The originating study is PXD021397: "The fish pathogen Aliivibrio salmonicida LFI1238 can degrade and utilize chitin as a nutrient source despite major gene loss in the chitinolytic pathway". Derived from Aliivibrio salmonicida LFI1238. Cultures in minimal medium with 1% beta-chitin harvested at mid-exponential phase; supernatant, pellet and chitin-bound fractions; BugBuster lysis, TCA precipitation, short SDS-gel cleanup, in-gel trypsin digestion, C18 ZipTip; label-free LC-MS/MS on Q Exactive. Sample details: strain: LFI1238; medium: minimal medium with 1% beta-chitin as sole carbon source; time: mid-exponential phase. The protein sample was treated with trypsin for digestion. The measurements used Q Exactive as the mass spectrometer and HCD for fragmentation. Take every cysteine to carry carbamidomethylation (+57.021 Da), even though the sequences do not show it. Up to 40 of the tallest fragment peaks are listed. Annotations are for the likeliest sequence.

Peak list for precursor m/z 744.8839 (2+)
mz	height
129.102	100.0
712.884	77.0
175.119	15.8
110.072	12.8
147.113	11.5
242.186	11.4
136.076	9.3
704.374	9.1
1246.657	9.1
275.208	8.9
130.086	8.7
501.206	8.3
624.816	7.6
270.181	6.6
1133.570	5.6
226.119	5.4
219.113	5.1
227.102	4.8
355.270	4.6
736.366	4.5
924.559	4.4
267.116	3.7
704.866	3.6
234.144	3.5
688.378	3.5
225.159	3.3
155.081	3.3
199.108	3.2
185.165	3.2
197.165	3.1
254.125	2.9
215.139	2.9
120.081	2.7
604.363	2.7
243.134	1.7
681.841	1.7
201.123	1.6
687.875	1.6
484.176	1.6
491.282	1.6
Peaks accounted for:
m/z 175.119: y1
m/z 254.125: b2-NH3
m/z 484.176: b4-NH3
m/z 501.206: b4
m/z 687.875: y12^2+
m/z 712.884: prec-CH4SO^2+
m/z 736.366: prec-NH3^2+
m/z 924.559: y9-CH4SO
Putative IDs:
1) NRDDLQAAM(ox)AIVR (0.90)
Formula: C60H105N21O21S
Precursor error: +1.2 ppm
Matched intensity: 30%
Cleavages seen: 3 of 12
Protein's organism: Aliivibrio salmonicida
Observed mass: 1487.753 Da